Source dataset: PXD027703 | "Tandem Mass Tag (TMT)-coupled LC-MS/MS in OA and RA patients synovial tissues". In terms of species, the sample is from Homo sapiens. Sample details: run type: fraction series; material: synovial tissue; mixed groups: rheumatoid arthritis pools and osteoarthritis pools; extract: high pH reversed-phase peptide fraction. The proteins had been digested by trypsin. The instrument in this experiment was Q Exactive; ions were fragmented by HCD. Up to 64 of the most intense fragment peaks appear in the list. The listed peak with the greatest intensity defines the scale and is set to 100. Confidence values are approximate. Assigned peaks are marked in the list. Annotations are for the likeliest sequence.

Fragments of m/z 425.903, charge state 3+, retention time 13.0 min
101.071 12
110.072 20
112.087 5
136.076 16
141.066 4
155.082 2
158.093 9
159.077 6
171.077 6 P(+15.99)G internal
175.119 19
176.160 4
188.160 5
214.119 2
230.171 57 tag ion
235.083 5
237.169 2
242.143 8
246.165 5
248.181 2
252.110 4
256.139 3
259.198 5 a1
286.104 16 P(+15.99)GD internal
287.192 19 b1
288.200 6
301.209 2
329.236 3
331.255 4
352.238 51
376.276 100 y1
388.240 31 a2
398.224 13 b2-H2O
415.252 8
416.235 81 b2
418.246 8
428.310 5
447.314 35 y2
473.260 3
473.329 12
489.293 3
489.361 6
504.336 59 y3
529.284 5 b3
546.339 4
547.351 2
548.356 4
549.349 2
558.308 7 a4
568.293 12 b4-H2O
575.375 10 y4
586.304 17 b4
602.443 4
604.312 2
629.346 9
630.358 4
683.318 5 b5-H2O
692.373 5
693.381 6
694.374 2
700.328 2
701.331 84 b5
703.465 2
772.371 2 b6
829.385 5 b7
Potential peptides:
1) (+229.16)-GEP(+15.99)GDAGAK(+229.16), probability 90%
Formula: C48[13C]8H92N12[15N]2O19 | Theoretical neutral mass: 1274.6872 Da | Intensity explained: 66% | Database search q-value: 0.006 | Source protein: Collagen alpha-1(I) chain (COL1A1, P02452) | Protein positions: 827-835 | Protein's organism: Homo sapiens | Observed mass: 1274.687 Da